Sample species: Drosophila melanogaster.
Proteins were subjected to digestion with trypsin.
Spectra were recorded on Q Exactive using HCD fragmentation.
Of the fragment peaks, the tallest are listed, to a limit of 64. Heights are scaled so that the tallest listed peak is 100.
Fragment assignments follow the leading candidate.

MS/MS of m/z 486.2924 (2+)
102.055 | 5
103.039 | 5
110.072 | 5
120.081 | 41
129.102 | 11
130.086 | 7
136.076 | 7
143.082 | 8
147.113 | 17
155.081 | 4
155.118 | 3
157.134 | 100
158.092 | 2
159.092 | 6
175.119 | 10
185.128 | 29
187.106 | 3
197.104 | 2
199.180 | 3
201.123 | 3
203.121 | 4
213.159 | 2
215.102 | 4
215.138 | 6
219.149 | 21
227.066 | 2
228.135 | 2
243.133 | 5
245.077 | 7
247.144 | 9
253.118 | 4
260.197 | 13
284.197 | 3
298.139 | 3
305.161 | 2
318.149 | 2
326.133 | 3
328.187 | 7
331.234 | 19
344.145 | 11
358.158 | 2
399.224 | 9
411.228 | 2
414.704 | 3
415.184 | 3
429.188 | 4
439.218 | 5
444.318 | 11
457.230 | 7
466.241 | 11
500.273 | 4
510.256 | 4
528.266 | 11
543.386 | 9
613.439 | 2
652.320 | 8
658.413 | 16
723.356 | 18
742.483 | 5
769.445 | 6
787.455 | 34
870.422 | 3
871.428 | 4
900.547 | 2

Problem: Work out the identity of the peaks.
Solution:
immonium E: 102.055
y1-H2O: 129.102
y1-NH3: 130.086
y1: 147.113
a2: 157.134
b2: 185.128
int DV-CO: 187.106
int VL: 213.159
int DV: 215.102
int LE-CO: 215.138
int ED-H2O: 227.066
int LE: 243.133
int ED: 245.077
y2: 260.197
int VLA: 284.197
int EDV-H2O: 326.133
int DVL: 328.187
y3: 331.234
int EDV: 344.145
int LED: 358.158
int DVLA: 399.224
y4: 444.318
int LEDV: 457.230
a5: 500.273
b5-H2O: 510.256
b5: 528.266
y5: 543.386
y6: 658.413
y7-H2O: 769.445
y7: 787.455
y8: 900.547

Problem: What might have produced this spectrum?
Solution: ALEDVLALK, 99%